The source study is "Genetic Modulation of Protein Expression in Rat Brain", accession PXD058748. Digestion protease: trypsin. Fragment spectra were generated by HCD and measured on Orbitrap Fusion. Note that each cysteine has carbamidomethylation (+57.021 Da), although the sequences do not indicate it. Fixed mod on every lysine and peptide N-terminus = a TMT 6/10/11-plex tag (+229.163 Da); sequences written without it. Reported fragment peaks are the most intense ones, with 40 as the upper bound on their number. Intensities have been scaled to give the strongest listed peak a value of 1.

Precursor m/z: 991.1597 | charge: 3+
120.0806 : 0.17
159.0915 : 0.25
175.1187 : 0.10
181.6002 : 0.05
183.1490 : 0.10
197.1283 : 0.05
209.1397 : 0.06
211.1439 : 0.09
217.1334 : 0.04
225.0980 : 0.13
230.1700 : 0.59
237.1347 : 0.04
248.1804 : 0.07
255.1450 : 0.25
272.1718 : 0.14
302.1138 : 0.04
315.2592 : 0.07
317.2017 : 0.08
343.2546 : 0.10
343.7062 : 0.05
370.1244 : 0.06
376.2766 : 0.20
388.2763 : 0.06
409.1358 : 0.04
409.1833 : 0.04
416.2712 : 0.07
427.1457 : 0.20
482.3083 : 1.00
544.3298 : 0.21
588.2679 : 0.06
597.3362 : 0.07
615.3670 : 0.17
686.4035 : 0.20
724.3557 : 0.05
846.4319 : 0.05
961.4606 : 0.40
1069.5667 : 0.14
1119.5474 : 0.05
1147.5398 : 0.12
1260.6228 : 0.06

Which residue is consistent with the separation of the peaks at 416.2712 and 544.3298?
The two peaks differ by 128.0586; this matches glutamine (Q), residue mass 128.0586.

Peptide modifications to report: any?
No.

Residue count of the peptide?
The peptide is 24 residues long.

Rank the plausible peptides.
{"SVQAACDWLFSHVGDPFLDDPLPR": "very strong, 99%"}

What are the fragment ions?
120.0806 imm. F, 159.0915 imm. W, 175.1187 y1+, 183.1490 internal-PL-CO, 209.1397 internal-HV-CO, 211.1439 internal-PL, 225.0980 internal-SH, 230.1700 cleaved tag, 237.1347 internal-HV, 255.1450 y2-NH3+, 272.1718 y2+, 302.1138 internal-DW, 317.2017 b1+, 388.2763 a2+, 409.1833 internal-HVGD, 416.2712 b2+, 482.3083 y4+, 544.3298 b3+, 588.2679 internal-PFLDD, 597.3362 y5+, 615.3670 b4+, 686.4035 b5+, 846.4319 b6+, 961.4606 b7+, 1069.5667 y9+, 1119.5474 a8+, 1147.5398 b8+, 1260.6228 b9+